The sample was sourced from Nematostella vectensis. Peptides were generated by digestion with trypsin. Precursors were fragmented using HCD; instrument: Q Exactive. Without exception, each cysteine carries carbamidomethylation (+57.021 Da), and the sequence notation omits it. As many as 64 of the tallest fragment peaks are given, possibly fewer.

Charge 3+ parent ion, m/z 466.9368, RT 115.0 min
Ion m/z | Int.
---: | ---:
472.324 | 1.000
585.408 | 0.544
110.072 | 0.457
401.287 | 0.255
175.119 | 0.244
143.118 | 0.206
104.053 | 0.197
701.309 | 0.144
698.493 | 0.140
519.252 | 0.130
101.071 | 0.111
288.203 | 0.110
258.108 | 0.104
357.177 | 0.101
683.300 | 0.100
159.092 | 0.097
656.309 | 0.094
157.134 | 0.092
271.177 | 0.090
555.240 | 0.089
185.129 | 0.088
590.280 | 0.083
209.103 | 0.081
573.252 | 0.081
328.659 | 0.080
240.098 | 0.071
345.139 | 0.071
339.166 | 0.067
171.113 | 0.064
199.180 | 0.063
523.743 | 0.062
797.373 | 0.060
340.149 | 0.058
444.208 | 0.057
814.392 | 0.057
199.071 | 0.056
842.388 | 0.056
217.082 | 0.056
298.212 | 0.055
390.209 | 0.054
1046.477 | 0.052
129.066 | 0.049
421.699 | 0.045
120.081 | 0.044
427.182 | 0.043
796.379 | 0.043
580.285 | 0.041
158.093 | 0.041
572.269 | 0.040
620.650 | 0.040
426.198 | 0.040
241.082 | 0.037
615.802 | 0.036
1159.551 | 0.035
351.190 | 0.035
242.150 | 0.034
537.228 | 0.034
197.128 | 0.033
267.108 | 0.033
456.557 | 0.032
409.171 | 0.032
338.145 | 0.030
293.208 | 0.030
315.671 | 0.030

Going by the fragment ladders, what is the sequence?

The precursor is at m/z 466.9368, its charge is 3+, and its neutral mass is 1397.789 Da.

The y series goes from the C-terminus, and its starting value is water plus a proton (19.018):
y1 175.119: +156.101 = R
y2 288.203: +113.084 = L/I
y3 401.287: +113.084 = L/I
y4 472.324: +71.037 = A
y5 585.408: +113.084 = L/I
y6 698.493: +113.085 = L/I
The gap from the last y ion to the whole peptide (MH+) is 700.30, which corresponds to a gap, not read here

Reading the b ions from the N-terminus, with a proton (1.007) as the start:
b2 258.108: +257.101 = a gap that fits A + W, or C(+57.02) + P, or E + Q (order open)
b3 357.177: +99.069 = V
b4 444.208: +87.031 = S
b5 573.252: +129.044 = E
b6 701.309: +128.057 = Q
b7 814.392: +113.083 = L/I

Putting the steps together: (257.101 Da)VSEQLLALLR. This is not a full sequence. L = Leu or Ile.

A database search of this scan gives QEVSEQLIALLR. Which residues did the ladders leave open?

- QE: calculated 257.101, observed 257.101
Its calculated mass is 1397.788 Da, and the precursor gives 1397.789.

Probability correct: 99%
Ions assigned:
- y4, 472.324
- y5, 585.408
- y3, 401.287
- y1, 175.119
- b6, 701.309
- y6, 698.493
- a1, 101.071
- y2, 288.203
- b2, 258.108
- b3, 357.177
- b6-18, 683.300
- IA-28 internal, 157.134
- y2-17, 271.177
- b5-18, 555.240
- IA internal, 185.129
- b5, 573.252
- b2-18, 240.098
- SEQ internal, 345.139
- b3-18, 339.166
- b7-17, 797.373
- b3-17, 340.149
- b4, 444.208
- b7, 814.392
- SE-18 internal, 199.071
- SE internal, 217.082
- LIA internal, 298.212
- b4-17, 427.182
- b7-18, 796.379
- y1-17, 158.093
- b4-18, 426.198
- b2-17, 241.082
- QL internal, 242.150
- y5^2+, 293.208